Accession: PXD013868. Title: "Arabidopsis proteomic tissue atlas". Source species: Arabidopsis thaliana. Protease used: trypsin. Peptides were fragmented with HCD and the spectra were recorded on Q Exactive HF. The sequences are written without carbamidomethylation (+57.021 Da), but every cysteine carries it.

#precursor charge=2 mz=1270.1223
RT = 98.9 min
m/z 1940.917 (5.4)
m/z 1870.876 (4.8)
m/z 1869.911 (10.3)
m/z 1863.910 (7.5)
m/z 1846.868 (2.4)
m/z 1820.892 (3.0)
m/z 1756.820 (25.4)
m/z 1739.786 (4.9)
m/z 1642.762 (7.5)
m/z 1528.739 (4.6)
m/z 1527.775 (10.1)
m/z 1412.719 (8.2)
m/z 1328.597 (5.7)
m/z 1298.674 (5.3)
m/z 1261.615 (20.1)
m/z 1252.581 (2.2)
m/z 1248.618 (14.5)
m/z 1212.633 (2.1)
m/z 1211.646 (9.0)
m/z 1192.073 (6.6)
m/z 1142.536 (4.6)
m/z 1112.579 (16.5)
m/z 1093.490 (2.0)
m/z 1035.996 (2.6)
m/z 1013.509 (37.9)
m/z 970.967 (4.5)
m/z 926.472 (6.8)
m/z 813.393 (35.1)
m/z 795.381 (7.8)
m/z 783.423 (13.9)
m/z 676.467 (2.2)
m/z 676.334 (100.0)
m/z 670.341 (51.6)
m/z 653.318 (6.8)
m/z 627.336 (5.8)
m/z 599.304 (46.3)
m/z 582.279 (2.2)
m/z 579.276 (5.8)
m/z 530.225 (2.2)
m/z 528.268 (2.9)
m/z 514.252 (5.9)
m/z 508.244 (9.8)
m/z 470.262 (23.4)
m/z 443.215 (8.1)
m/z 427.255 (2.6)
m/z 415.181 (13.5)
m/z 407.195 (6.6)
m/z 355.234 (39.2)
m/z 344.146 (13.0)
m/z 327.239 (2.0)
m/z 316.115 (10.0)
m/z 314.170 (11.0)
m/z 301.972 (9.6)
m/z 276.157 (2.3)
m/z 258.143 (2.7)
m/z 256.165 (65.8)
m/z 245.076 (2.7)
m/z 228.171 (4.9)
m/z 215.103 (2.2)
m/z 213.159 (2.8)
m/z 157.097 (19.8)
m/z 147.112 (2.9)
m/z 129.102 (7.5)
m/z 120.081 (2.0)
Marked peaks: 129.102: a1, 147.112: y1, 157.097: b1, 215.103: internal VD, 228.171: a2, 245.076: internal DE, 256.165: b2, 258.143: y2-H2O, 276.157: y2, 314.170: internal VVD, 316.115: internal DEA, 327.239: a3, 344.146: internal VDE, 355.234: b3, 407.195: y3, 415.181: internal VDEA, 443.215: internal VVDE, 470.262: b4, 508.244: y4, 530.225: internal PATME, 579.276: y5, 599.304: b5, 670.341: b6, 676.334: y6, 783.423: b7, 795.381: y7-H2O, 813.393: y7, 926.472: y8, 970.967: y18²⁺, 1013.509: y9, 1112.579: y10, 1142.536: y21²⁺, 1192.073: y22²⁺, 1211.646: y11, 1261.615: p-NH3²⁺, 1298.674: y12, 1328.597: b12, 1412.719: y13, 1642.762: y15, 1739.786: y16-NH3, 1756.820: y16, 1846.868: b17-NH3, 1863.910: b17, 1869.911: y17, 1940.917: y18
ID: [Carbamyl]-LVVDEAINDDNSVVSLHPATMEK, probability 90%
PTMs: carbamylation on the N-terminus
Elemental formula: C107H175N29O40S
Intensity explained: 89%
Cleavages seen: 21 of 22
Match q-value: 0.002
Stretches of unproven order: none